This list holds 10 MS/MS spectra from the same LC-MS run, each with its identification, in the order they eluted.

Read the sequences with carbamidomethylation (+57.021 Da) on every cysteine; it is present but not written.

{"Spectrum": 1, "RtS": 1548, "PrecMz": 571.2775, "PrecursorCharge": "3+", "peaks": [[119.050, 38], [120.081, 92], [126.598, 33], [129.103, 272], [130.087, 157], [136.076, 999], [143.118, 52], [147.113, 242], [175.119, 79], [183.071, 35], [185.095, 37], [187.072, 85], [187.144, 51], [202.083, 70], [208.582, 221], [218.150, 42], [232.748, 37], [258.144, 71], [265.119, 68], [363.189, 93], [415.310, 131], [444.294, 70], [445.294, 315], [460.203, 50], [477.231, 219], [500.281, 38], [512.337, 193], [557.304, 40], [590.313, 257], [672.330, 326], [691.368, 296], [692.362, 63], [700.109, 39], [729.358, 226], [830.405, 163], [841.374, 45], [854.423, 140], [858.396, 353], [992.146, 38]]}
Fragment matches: y1 at 147.11, y3 at 363.19, y4 at 477.23, y5 at 590.31, y6 at 691.37, y7 at 854.42, b4 at 500.28, b5 at 557.30, b6 at 672.33, b7 at 729.36, b8 at 858.40, y1-H2O at 129.10, y1-NH3 at 130.09, y2-H2O at 258.14, y4-NH3 at 460.20, b8-NH3 at 841.37, a8 at 830.41, int. EG at 187.07, int. NS at 202.08, int. YT at 265.12, imm Y at 136.08
Putative peptide: LRTEGDGEYTLNSEK [very high]
Chemical formula: C71H114N20O29 | Precursor mass error: +2.7 ppm | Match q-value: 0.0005

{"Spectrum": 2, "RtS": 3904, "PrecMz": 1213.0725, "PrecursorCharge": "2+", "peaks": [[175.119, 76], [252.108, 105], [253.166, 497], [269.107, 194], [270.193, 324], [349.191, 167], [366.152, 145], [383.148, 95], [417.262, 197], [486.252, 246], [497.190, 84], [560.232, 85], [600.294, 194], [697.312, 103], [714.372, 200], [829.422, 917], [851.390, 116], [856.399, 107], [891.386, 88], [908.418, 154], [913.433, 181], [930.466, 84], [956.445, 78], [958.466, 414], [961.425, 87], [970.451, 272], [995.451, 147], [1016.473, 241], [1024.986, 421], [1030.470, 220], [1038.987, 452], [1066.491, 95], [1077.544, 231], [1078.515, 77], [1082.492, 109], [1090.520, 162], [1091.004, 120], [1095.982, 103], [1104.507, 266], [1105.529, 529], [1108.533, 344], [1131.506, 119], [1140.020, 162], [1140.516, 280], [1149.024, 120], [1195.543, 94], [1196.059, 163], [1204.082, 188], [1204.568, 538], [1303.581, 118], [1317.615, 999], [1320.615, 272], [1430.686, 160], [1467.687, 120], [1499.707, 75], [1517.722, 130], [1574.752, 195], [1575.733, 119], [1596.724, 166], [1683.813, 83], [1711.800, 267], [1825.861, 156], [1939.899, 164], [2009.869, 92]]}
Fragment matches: y3 at 349.19, y4 at 486.25, y5 at 600.29, y7 at 851.39, y8 at 908.42, y9 at 995.45, y10 at 1108.53, y12 at 1320.62, y13 at 1467.69, y14 at 1596.72, b2 at 270.19, b3 at 417.26, b7 at 829.42, b8 at 958.47, b9 at 1105.53, b11 at 1317.62, b12 at 1430.69, b13 at 1517.72, b14 at 1574.75, b15 at 1711.80, b16 at 1825.86, b16(2+) at 913.43, b17 at 1939.90, b17(2+) at 970.45, b18(2+) at 1038.99, b19(2+) at 1104.51, b20(2+) at 1140.02, y6-NH3 at 697.31, y8-NH3 at 891.39, y10-H2O at 1090.52, y12-NH3 at 1303.58, b2-NH3 at 253.17, b13-H2O at 1499.71, b18-NH3(2+) at 1030.47, b19-NH3(2+) at 1095.98, b20-NH3(2+) at 1131.51, a8 at 930.47, a9 at 1077.54, a15 at 1683.81, parent-NH3(2+) at 1204.57, int. HN at 252.11, int. HM at 269.11, int. HNN at 366.15, int. NHM at 383.15, int. NNHM at 497.19, b20(2+)+i at 1140.52
Putative peptide: LRFPAEDEFPDLSGHNNHMAK [very high]
Chemical formula: C106H157N31O33S | Precursor mass error: +1.0 ppm | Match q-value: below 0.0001 | Species: Felis catus

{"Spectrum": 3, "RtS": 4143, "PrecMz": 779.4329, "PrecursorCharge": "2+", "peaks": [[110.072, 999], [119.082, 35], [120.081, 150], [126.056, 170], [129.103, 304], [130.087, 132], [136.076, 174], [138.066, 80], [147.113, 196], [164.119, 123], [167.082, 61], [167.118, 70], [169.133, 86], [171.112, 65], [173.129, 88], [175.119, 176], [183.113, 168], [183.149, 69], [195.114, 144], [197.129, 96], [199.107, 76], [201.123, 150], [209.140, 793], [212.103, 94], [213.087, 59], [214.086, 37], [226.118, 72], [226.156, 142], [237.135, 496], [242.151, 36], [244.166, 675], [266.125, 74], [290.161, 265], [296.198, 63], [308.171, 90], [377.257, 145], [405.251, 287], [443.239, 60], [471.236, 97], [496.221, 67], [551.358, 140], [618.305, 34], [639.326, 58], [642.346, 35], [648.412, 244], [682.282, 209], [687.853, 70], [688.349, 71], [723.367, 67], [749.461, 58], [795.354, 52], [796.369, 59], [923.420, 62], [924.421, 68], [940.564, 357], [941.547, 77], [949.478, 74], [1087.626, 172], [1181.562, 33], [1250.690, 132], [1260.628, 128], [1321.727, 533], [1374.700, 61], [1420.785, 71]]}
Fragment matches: y1 at 175.12, y9 at 940.56, y10 at 1087.63, y11 at 1250.69, y12 at 1321.73, y13 at 1420.79, b2 at 237.14, b3 at 308.17, b4 at 471.24, b5 at 618.31, b3-H2O at 290.16, a2 at 209.14, a4 at 443.24, int. VA at 171.11, int. PQ at 226.12, int. QI at 242.15, imm H at 110.07, imm F at 120.08, imm Y at 136.08
Putative peptide: HVAYFPQIVSVAAR [high]
Chemical formula: C73H112N20O18 | Precursor mass error: +3.1 ppm | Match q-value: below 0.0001

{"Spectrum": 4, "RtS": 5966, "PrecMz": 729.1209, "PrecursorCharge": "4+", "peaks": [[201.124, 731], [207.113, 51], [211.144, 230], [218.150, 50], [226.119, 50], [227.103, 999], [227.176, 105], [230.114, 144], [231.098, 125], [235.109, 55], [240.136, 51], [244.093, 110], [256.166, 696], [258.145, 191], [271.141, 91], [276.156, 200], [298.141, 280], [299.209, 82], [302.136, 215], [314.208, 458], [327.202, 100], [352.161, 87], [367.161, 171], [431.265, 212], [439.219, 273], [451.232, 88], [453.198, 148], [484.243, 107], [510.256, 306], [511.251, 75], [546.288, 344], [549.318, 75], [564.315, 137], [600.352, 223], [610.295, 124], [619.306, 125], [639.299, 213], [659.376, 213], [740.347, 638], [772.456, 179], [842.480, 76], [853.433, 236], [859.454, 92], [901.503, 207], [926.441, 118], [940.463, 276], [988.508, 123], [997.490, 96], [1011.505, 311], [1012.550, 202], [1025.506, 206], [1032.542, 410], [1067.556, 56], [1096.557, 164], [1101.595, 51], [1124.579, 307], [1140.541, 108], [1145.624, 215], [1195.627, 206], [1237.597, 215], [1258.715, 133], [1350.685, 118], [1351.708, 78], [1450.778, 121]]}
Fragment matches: y2 at 276.16, y3 at 439.22, y4 at 510.26, y5 at 639.30, y6 at 740.35, y7 at 853.43, y8 at 940.46, y9 at 1011.51, y10 at 1140.54, y11 at 1237.60, y11(2+) at 619.31, b3 at 256.17, b4 at 327.20, b14 at 1351.71, b15 at 1450.78, y2-H2O at 258.15, y11-H2O(2+) at 610.30, a4 at 299.21, int. PEA at 298.14, int. TEA at 302.14, int. DHV at 352.16, int. DHVV at 451.23, int. PEPE at 453.20
Putative peptide: AALAGGTTMIIDHVVPEPEASLTEAYEK [very high]
Chemical formula: C128H205N31O44S | Precursor mass error: +2.3 ppm | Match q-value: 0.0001

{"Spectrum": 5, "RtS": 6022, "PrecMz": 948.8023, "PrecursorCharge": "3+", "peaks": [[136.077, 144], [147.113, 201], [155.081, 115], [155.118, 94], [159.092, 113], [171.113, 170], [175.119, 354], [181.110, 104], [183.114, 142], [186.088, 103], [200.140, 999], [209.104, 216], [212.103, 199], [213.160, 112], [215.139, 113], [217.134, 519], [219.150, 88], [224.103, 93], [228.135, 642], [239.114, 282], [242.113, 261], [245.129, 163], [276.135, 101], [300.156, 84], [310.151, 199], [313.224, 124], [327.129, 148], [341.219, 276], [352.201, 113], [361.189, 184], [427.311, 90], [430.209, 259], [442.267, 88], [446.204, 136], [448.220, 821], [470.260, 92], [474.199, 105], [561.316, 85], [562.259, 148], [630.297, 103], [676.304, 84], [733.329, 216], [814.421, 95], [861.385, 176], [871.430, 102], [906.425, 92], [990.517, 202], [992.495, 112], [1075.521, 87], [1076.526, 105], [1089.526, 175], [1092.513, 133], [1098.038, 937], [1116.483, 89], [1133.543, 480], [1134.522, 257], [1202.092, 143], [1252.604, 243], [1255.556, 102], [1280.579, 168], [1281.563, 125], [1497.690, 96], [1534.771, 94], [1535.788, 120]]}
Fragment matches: y1 at 175.12, y13(2+) at 871.43, y15(2+) at 992.50, y17(2+) at 1098.04, y18(2+) at 1133.54, y19(2+) at 1202.09, y20(2+) at 1252.60, b2 at 228.14, b3 at 341.22, b4 at 442.27, y7-NH3 at 906.43, y8-NH3 at 1092.51, y9-NH3 at 1255.56, y11-NH3 at 1497.69, y17-NH3(2+) at 1089.53, b5-H2O at 561.32, a2 at 200.14, a3 at 313.22, int. HA-CO at 181.11, int. HA at 209.10, int. PN at 212.10, int. IT at 215.14, int. TH at 239.11, int. THA at 310.15, int. ITH at 352.20, int. LENI at 470.26, imm Y at 136.08, imm W at 159.09
Putative peptide: NIITHAPNLENIELYWNSYNNRR [high]
Chemical formula: C126H190N38O38 | Precursor mass error: -8.9 ppm | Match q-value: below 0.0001 | Species: Felis catus

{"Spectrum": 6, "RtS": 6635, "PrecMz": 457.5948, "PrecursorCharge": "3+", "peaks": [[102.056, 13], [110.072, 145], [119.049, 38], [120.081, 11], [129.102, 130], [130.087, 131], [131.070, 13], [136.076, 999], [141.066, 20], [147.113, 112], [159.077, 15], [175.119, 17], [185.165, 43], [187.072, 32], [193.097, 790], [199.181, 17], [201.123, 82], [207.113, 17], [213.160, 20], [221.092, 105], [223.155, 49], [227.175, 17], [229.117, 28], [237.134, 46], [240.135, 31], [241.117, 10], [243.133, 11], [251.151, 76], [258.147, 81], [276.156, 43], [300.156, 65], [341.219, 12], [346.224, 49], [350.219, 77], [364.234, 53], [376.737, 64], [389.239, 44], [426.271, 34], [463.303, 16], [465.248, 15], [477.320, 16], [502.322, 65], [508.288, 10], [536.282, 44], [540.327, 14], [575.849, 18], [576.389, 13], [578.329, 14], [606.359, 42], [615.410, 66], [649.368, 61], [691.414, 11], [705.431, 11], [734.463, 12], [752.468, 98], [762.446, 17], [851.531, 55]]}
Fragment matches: y1 at 147.11, y2 at 276.16, y3 at 389.24, y4 at 502.32, y5 at 615.41, y6 at 752.47, y6(2+) at 376.74, y7 at 851.53, y7(2+) at 426.27, y9(2+) at 540.33, y10(2+) at 575.85, b2 at 221.09, y1-H2O at 129.10, y1-NH3 at 130.09, y2-H2O at 258.15, y6-H2O at 734.46, a2 at 193.10, int. AD-CO at 159.08, int. IV-CO at 185.17, int. AD at 187.07, int. LL-CO at 199.18, int. DI-CO at 201.12, int. IV at 213.16, int. HL-CO at 223.16, int. LL at 227.18, int. DI at 229.12, int. VH at 237.13, int. LE at 243.13, int. HL at 251.15, int. ADI at 300.16, int. IVH at 350.22, int. HLL at 364.23, int. IVHL at 463.30, int. DIVH at 465.25, int. HLLL at 477.32, imm E at 102.06, imm H at 110.07, imm Y at 136.08
Putative peptide: GYADIVHLLLEK [very high]
Chemical formula: C64H103N15O18 | Precursor mass error: +1.5 ppm | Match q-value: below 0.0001 | Species: Felis catus

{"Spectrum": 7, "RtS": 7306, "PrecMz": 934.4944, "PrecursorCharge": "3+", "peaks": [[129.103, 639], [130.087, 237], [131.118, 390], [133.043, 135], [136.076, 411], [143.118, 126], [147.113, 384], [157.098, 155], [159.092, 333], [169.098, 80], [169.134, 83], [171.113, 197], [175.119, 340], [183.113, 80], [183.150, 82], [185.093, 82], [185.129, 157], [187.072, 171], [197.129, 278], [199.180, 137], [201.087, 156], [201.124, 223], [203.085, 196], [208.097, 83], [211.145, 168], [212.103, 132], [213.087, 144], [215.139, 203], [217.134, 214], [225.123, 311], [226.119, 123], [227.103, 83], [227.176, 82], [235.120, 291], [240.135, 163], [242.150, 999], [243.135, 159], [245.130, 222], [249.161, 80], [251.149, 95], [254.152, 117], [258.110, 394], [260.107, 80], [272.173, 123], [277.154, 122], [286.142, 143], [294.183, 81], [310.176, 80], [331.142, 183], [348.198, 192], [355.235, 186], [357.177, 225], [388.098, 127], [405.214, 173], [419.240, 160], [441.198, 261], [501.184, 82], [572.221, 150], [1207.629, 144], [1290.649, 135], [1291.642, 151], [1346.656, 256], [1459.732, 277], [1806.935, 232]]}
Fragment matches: y1 at 175.12, y2 at 272.17, y3 at 419.24, y11 at 1346.66, y12 at 1459.73, y15 at 1806.94, b2 at 242.15, b3 at 405.21, b2-NH3 at 225.12, imm Y at 136.08
Putative peptide: LQYLAFMQPHLLGNEFTHLEFPR [high]
Chemical formula: C132H193N33O33S | Precursor mass error: +16.2 ppm | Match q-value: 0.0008 | Species: Felis catus

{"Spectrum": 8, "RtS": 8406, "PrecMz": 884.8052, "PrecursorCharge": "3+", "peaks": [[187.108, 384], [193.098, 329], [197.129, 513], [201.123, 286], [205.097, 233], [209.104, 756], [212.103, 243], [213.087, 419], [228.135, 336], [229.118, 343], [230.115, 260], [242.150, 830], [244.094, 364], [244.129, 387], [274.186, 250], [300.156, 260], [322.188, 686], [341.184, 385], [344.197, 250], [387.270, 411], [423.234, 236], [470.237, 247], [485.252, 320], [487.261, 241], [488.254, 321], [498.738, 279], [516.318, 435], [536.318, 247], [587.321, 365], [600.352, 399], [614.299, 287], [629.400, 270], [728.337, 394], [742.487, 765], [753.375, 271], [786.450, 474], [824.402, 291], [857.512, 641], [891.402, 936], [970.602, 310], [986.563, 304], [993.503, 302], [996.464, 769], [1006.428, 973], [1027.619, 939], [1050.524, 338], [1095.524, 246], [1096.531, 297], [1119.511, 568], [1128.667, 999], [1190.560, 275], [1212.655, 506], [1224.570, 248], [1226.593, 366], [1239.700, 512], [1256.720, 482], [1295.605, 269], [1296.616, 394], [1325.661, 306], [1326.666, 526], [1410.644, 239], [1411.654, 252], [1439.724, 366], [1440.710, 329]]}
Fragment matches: y4 at 487.26, y5 at 600.35, y7 at 786.45, y9 at 986.56, y11 at 1212.66, b2 at 242.15, y4-NH3 at 470.24
Putative peptide: LQLPVFLQQMQNPESLSVLTNPR [high]
Chemical formula: C118H194N32O35S | Precursor mass error: -6.3 ppm | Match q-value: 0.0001 | Species: Felis catus

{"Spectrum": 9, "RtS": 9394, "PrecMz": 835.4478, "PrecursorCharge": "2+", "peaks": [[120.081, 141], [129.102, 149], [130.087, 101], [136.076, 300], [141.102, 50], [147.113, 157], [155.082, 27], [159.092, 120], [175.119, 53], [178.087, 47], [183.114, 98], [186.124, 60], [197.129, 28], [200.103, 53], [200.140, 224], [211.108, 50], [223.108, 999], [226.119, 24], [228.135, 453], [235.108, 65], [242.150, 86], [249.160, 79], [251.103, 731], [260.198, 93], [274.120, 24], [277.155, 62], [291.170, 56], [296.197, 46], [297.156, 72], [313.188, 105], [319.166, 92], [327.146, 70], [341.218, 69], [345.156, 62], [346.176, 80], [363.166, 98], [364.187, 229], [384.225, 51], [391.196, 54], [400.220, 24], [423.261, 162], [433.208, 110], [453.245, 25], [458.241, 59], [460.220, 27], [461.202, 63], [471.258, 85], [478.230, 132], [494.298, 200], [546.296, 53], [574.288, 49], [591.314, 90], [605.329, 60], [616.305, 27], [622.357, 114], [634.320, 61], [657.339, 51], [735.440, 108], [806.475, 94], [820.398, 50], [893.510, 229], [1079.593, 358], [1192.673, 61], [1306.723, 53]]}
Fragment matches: y1 at 147.11, y2 at 260.20, y3 at 423.26, y4 at 494.30, y5 at 622.36, y6 at 735.44, y7 at 806.48, y8 at 893.51, y9 at 1079.59, y10 at 1192.67, y11 at 1306.72, b2 at 251.10, b3 at 364.19, b4 at 478.23, b5 at 591.31, y1-H2O at 129.10, y1-NH3 at 130.09, y5-NH3 at 605.33, b3-H2O at 346.18, b4-H2O at 460.22, b4-NH3 at 461.20, b5-NH3 at 574.29, a2 at 223.11, int. QA at 200.10, int. LN-CO at 200.14, int. LN at 228.14, int. AY at 235.11, int. LQ at 242.15, int. YL-CO at 249.16, int. WS at 274.12, int. YL at 277.16, int. ALQ at 313.19, int. WSA-H2O at 327.15, int. LNI at 341.22, int. WSA at 345.16, int. QAY at 363.17, int. ALQA at 384.23, int. YLN at 391.20, int. SALQ at 400.22, int. IWSA at 458.24, imm Y at 136.08, imm W at 159.09
Putative peptide: SYLNIWSALQAYIK [very high]
Chemical formula: C80H120N18O21 | Precursor mass error: -3.9 ppm | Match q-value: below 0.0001 | Species: Felis catus

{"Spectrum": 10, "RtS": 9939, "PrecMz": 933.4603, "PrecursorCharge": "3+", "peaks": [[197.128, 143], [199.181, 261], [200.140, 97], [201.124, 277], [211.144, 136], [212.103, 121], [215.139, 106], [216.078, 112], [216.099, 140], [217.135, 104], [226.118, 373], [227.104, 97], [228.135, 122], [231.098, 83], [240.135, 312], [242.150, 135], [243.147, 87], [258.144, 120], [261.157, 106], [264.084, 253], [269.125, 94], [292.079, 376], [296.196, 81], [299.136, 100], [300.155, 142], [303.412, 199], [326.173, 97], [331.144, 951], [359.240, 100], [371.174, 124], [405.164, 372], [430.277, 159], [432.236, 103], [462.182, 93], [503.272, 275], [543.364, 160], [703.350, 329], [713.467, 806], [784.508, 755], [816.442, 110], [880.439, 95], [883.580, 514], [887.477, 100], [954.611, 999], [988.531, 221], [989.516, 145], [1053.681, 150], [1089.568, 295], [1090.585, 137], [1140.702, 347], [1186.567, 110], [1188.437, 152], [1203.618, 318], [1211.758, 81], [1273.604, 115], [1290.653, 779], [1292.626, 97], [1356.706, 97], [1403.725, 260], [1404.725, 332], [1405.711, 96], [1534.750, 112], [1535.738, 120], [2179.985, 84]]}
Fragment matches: y3 at 359.24, y4 at 430.28, y5 at 543.36, y7 at 713.47, y8 at 784.51, y9 at 883.58, y10 at 954.61, y11 at 1053.68, y12 at 1140.70, y13 at 1211.76, b2 at 243.15, b9 at 1188.44, b2-NH3 at 226.12, int. VAG at 228.14, int. ASV-H2O at 240.14, int. AVA at 242.15, int. ASV at 258.14
Putative peptide: NKYCMFNDDIQGTASVAVAGILAALR [high]
Chemical formula: C121H196N34O38S2 | Precursor mass error: -10.7 ppm | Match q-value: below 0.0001 | Species: Felis catus

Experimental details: The sample was prepared from Felis catus. Recorded for this sample: material: brain tissue; health: healthy. Protein cleavage by trypsin. These are HCD spectra acquired on Q Exactive HF.